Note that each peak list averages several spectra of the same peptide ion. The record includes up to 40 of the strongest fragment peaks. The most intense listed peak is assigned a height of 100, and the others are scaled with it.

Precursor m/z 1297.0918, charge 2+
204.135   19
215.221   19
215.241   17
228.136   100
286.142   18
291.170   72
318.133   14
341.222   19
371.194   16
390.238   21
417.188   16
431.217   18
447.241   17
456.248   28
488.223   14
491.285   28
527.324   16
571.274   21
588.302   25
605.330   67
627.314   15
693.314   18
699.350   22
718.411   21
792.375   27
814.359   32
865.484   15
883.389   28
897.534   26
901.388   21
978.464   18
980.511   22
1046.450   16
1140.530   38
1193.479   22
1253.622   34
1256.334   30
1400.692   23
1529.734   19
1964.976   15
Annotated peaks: [(204.135, "y2"), (291.170, "y3"), (390.238, "y4"), (491.285, "y5"), (605.330, "y6"), (718.411, "y7"), (865.484, "y8"), (980.511, "y9"), (1140.530, "y10"), (1253.622, "y11"), (627.314, "y11(2+)"), (1400.692, "y12"), (1529.734, "y13"), (228.136, "b2"), (341.222, "b3"), (456.248, "b4"), (571.274, "b5"), (814.359, "b7"), (901.388, "b8"), (1193.479, "b10"), (588.302, "y6-NH3"), (883.389, "b8-H2O"), (1046.450, "b9-H2O"), (286.142, "GID internal")]
Best candidate: (+57.02)-IGIDDQDSYEFLC(+57.02)DFINTVSGK
Assignment confidence: 99%
Next best: n/a
PTMs: carbamidomethylation on the N-terminus and carbamidomethylation on C13
Intensity explained: 71%
Bond coverage: 18 of 21
Species: Escherichia coli
Residues whose order the peaks leave open: I1-G2, Q6-D7, G21-K22

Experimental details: In terms of species, the sample is from Escherichia coli. How were the ions fragmented? By HCD.